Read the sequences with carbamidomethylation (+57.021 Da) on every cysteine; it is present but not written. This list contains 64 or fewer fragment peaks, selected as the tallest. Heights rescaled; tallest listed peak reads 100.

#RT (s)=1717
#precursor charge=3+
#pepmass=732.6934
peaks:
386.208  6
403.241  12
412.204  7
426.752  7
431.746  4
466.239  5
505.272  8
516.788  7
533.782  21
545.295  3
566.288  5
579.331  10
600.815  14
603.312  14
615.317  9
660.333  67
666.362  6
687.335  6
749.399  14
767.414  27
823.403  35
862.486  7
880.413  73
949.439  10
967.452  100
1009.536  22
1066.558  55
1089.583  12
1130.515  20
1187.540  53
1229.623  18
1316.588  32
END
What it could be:
- KAHELSTIEGYSGYGAEQGAK 99%
Mods: none; Mass error: +4.0 ppm; Explained intensity: 91%; Bond coverage: 12 of 20; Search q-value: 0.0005; Observed mass: 2195.058 Da
Fragment ions: y4-NH3 at 386.208, y8++ at 412.204, b8-H2O++ at 431.746, b4 at 466.239, b9++ at 505.272, b10++ at 533.782, b5 at 579.331, y6 at 603.312, b11++ at 615.317, y7 at 660.333, b6 at 666.362, b13++ at 687.335, b7-H2O at 749.399, b7 at 767.414, y8 at 823.403, b8-H2O at 862.486, y9 at 880.413, y10-H2O at 949.439, y10 at 967.452, b9 at 1009.536, b10 at 1066.558, y11 at 1130.515, y12 at 1187.540, b11 at 1229.623, y13 at 1316.588

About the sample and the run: Sample: Arabidopsis thaliana. Conditions of this sample: strain: Col-0; time: 2.5 weeks growth; medium: soil, 16 hour photoperiod. The protein sample was treated with trypsin for digestion. Acquisition instrument: Q Exactive.